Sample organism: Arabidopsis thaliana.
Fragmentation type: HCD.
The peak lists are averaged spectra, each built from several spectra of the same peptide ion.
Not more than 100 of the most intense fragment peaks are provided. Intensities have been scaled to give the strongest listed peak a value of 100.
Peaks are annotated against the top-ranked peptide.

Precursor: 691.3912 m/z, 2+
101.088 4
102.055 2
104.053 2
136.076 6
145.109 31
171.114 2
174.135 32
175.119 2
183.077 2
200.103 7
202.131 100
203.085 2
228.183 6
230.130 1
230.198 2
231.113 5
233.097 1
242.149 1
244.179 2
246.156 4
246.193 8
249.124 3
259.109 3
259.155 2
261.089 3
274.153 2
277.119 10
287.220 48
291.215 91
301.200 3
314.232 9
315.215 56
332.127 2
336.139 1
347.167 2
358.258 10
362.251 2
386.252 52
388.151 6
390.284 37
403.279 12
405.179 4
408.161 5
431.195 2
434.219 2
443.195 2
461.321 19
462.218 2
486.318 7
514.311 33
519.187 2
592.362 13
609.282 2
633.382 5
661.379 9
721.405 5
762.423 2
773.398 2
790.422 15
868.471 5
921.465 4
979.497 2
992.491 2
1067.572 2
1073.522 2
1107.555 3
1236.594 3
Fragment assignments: 102.055 = imm(E) | 104.053 = imm(M) | 145.109 = intact tag | 171.114 = internal-AV | 174.135 = a1 | 200.103 = internal-AQ | 202.131 = b1 | 203.085 = internal-MA | 233.097 = internal-EM-CO | 249.124 = internal-FE-CO | 259.109 = internal-FE-H2O | 261.089 = internal-EM | 277.119 = internal-FE | 287.220 = a2 | 291.215 = y1 | 315.215 = b2 | 332.127 = internal-EMA | 347.167 = internal-AQF | 358.258 = a3 | 386.252 = b3 | 390.284 = y2 | 405.179 = internal-QFE | 408.161 = internal-FEM | 431.195 = internal-EMAV | 461.321 = y3 | 486.318 = a4 | 514.311 = b4 | 592.362 = y4 | 633.382 = a5 | 661.379 = b5 | 721.405 = y5 | 762.423 = a6 | 773.398 = b6-NH3 | 790.422 = b6 | 868.471 = y6 | 921.465 = b7 | 979.497 = y7-NH3 | 992.491 = b8 | 1067.572 = y8
Shortlist:
- (itraq4)-GIAQFEMAVK(itraq4) - firm
Mods: an iTRAQ 4-plex tag on the N-terminus and an iTRAQ 4-plex tag on K10
Theoretical neutral mass: 1380.7679 Da
From protein: Tetratricopeptide repeat domain-containing protein PYG7, chloroplastic (PYG7, B9DHG0)
Residues: 225-234
Species: Arabidopsis thaliana
Residues whose order the peaks leave open: none